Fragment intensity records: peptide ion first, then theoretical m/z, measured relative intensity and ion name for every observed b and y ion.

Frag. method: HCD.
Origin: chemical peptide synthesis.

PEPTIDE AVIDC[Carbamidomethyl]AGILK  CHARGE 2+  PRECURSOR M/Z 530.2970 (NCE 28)
(147.11, 4%) y(1)
(171.11, 42%) b(2)
(260.20, 5%) y(2)
(284.20, 9%) b(3)
(331.19, 1%) y(6)++
(373.28, 1%) y(3)
(399.22, 2%) b(4)
(430.30, 5%) y(4)
(445.24, 35%) y(8)++
(494.78, 3%) y(9)++
(501.34, 6%) y(5)
(630.29, 5%) b(6)
(661.37, 24%) y(6)
(687.31, 1%) b(7)
(776.40, 68%) y(7)
(889.48, 100%) y(8)
(988.55, 1%) y(9)

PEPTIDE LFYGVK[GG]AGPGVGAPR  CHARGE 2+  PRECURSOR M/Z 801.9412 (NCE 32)
(175.12, 8%) y(1)
(261.16, 30%) b(2)
(272.17, 17%) y(2)
(400.23, 25%) y(4)
(424.22, 6%) b(3)
(481.24, 11%) b(4)
(512.29, 15%) y(10)++
(524.28, 5%) b(9)++
(561.82, 6%) y(11)++
(653.37, 25%) y(7)
(671.86, 12%) y(13)++
(710.39, 99%) y(8)
(781.43, 100%) y(9)
(822.45, 9%) b(6)
(1023.57, 83%) y(10)
(1122.64, 17%) y(11)
(1179.66, 52%) y(12)
(1342.72, 26%) y(13)

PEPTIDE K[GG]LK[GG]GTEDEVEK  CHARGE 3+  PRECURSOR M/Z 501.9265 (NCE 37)
(147.11, 67%) y(1)
(276.16, 76%) y(2)
(299.69, 9%) b(3)++
(310.15, 4%) y(5)++
(328.20, 4%) b(4)++
(356.23, 35%) b(2)
(375.22, 58%) y(3)
(504.27, 60%) y(4)
(574.78, 7%) y(9)++
(598.37, 23%) b(3)
(619.29, 100%) y(5)
(748.34, 82%) y(6)
(849.38, 29%) y(7)
(906.41, 85%) y(8)

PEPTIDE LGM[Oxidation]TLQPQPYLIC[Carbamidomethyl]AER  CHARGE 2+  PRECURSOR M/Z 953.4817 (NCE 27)
(175.12, 1%) y(1)
(318.15, 4%) b(3)
(419.20, 5%) b(4)
(532.28, 7%) b(5)
(535.23, 6%) y(4)
(623.82, 2%) y(10)++
(648.31, 4%) y(5)
(660.34, 12%) b(6)
(761.40, 2%) y(6)
(885.45, 3%) b(8)
(1021.51, 18%) y(8)
(1149.57, 2%) y(9)
(1246.62, 100%) y(10)
(1374.68, 20%) y(11)
(1487.77, 4%) y(12)
(1588.82, 3%) y(13)

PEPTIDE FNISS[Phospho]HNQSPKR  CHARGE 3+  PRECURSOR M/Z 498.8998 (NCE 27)
(175.12, 12%) y(1)
(244.15, 2%) y(4)++
(262.12, 100%) b(2)
(308.18, 1%) y(5)++
(365.20, 3%) y(6)++
(375.20, 7%) b(3)
(400.27, 17%) y(3)
(433.73, 16%) y(7)++
(440.67, 1%) b(7)++
(487.30, 14%) y(4)
(517.23, 8%) y(8)++
(560.75, 15%) y(9)++
(615.36, 8%) y(5)
(617.29, 43%) y(10)++
(674.31, 19%) y(11)++
(729.40, 8%) y(6)
(866.46, 2%) y(7)

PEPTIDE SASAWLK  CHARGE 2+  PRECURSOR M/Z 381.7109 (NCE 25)
(147.11, 7%) y(1)
(159.08, 40%) b(2)
(246.11, 2%) b(3)
(260.20, 13%) y(2)
(302.68, 1%) y(5)++
(338.19, 1%) y(6)++
(446.28, 12%) y(3)
(517.31, 12%) y(4)
(604.35, 100%) y(5)
(675.38, 13%) y(6)

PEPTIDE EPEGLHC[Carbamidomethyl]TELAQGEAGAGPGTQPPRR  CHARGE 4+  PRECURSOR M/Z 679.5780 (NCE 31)
(175.12, 6%) y(1)
(303.51, 1%) y(8)+++
(454.76, 11%) y(8)++
(462.70, 1%) b(8)++
(483.27, 23%) y(9)++
(518.79, 10%) y(10)++
(525.33, 4%) y(4)
(527.22, 1%) b(9)++
(547.30, 46%) y(11)++
(582.82, 55%) y(12)++
(619.28, 2%) b(11)++
(647.34, 18%) y(13)++
(663.31, 1%) b(6)
(675.85, 100%) y(14)++
(739.88, 31%) y(15)++
(775.40, 22%) y(16)++
(811.45, 3%) y(7)
(831.94, 4%) y(17)++
(946.98, 2%) y(19)++
(1053.43, 3%) b(9)
(1166.51, 2%) b(10)
(1237.55, 4%) b(11)

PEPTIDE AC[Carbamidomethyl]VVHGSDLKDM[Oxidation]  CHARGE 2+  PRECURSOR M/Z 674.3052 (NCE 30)
(166.05, 19%) y(1)
(232.08, 59%) b(2)
(281.08, 50%) y(2)
(331.14, 100%) b(3)
(409.18, 25%) y(3)
(430.21, 16%) b(4)
(459.70, 44%) y(8)++
(470.22, 28%) b(9)++
(509.24, 31%) y(9)++
(522.26, 41%) y(4)
(558.77, 6%) y(10)++
(567.27, 28%) b(5)
(591.78, 34%) b(11)++
(624.29, 16%) b(6)
(638.79, 9%) y(11)++
(724.32, 9%) y(6)
(781.34, 62%) y(7)
(826.35, 47%) b(8)
(918.40, 69%) y(8)
(939.44, 31%) b(9)
(1017.47, 25%) y(9)
(1067.53, 22%) b(10)
(1116.54, 9%) y(10)

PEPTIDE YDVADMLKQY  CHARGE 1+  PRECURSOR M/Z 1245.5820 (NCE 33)
(279.10, 35%) b(2)
(310.14, 27%) y(2)
(378.17, 43%) b(3)
(438.23, 79%) y(3)
(449.20, 16%) b(4)
(551.32, 24%) y(4)
(564.23, 100%) b(5)
(682.36, 13%) y(5)
(695.27, 77%) b(6)
(797.39, 12%) y(6)
(808.35, 32%) b(7)
(868.42, 9%) y(7)
(936.45, 12%) b(8)
(967.49, 11%) y(8)
(1064.51, 64%) b(9)

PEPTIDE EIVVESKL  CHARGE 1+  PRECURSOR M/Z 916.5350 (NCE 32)
(243.13, 73%) b(2)
(260.20, 21%) y(2)
(342.20, 100%) b(3)
(347.23, 36%) y(3)
(441.27, 31%) b(4)
(476.27, 24%) y(4)
(570.31, 19%) b(5)
(575.34, 29%) y(5)
(657.35, 10%) b(6)
(674.41, 15%) y(6)
(785.44, 5%) b(7)